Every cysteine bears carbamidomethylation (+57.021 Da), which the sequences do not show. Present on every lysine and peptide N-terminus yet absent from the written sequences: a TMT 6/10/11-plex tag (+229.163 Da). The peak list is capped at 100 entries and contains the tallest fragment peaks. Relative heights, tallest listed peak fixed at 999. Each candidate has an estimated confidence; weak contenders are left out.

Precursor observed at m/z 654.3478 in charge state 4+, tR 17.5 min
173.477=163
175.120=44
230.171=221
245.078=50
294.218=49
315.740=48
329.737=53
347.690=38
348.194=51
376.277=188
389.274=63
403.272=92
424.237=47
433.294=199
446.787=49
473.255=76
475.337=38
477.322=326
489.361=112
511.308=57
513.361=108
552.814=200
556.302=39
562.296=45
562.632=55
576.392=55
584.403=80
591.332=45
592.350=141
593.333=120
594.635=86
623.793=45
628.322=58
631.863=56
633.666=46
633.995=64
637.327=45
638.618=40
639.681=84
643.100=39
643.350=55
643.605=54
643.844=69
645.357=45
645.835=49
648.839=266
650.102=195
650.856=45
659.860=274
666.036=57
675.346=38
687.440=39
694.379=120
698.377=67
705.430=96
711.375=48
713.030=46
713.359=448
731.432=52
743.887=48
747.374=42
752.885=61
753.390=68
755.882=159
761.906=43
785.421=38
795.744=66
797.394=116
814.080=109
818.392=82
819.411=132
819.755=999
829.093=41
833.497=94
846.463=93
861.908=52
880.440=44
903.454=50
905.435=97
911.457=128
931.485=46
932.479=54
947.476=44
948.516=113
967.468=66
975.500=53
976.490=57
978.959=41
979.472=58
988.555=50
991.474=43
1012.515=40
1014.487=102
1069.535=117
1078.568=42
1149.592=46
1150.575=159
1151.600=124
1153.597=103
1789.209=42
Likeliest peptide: KAFSECDVDRDGALDTK - 99%
Mods: only the fixed ones; Theoretical neutral mass: 2613.3677 Da; Intensity explained: 43%; Cleavages seen: 15 of 16; Protein: EF-hand domain-containing protein (CHLRE_02g108900v5, A8I3M2); Neutral mass: 2613.362 Da
Explained peaks:
m/z 230.171: tag ion
m/z 294.218: b1++
m/z 329.737: b2++
m/z 376.277: y1
m/z 403.272: b3++
m/z 446.787: b4++
m/z 477.322: y2
m/z 511.308: b5++
m/z 552.814: y8++
m/z 556.302: b10+++
m/z 591.332: b6++
m/z 592.350: y3
m/z 594.635: b11+++
m/z 637.327: b13+++
m/z 648.839: b7++
m/z 650.102: parent-NH3++++
m/z 650.856: y10-H2O++
m/z 659.860: y10++
m/z 698.377: b8++
m/z 705.430: y4
m/z 713.359: b15+++
m/z 747.374: b9-NH3++
m/z 755.882: b9++
m/z 797.394: y12++
m/z 833.497: y6
m/z 861.908: y13++
m/z 905.435: y14++
m/z 911.457: b12-NH3++
m/z 931.485: y7-NH3
m/z 948.516: y7
m/z 978.959: y15++
m/z 1014.487: y16++
m/z 1069.535: b15++

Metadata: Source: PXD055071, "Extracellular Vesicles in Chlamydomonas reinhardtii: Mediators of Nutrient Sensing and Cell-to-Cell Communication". The analysed material came from Chlamydomonas reinhardtii. The sample: material: extracellular vesicles from culture medium. Proteins were digested with trypsin. The spectra come from Orbitrap Fusion, and fragmentation was by HCD.